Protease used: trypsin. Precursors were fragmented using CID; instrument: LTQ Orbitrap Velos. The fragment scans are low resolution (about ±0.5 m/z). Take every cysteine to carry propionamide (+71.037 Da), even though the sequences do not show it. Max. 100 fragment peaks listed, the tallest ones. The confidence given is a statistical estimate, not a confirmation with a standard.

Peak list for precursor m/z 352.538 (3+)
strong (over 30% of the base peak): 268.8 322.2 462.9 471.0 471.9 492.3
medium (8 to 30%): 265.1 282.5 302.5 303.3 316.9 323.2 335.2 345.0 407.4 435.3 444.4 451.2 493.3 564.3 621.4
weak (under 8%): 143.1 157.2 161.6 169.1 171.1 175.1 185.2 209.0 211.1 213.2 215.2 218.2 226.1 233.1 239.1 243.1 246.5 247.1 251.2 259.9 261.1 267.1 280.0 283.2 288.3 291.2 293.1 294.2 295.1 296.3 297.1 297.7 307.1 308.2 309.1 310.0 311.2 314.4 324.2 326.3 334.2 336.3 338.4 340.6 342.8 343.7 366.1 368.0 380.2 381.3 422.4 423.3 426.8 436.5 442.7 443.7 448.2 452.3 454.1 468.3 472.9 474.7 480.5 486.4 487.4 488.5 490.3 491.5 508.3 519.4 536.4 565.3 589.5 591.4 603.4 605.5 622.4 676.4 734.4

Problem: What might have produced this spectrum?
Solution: IEHALGIFR
Match confidence: 99%

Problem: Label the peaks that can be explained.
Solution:
215.2,a2
282.5,b5 2+
311.2,b6 2+
322.2,y2
380.2,b3
381.3,b3 M+1
407.4,y7 2+
435.3,y3
436.5,y3 M+1
451.2,b4
452.3,b4 M+1
462.9,y8-H2O 2+
471.9,y8 2+
492.3,y4
493.3,y4 M+1
564.3,b5
565.3,b5 M+1
605.5,y5
621.4,b6
622.4,b6 M+1

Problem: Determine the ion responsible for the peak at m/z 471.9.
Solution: m/z: 471.9 | Ion: y8 2+ | Description: the last 8 residues (EHALGIFR), charge 2+

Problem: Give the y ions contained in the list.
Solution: y2, y3, y4, y5, y7 and y8.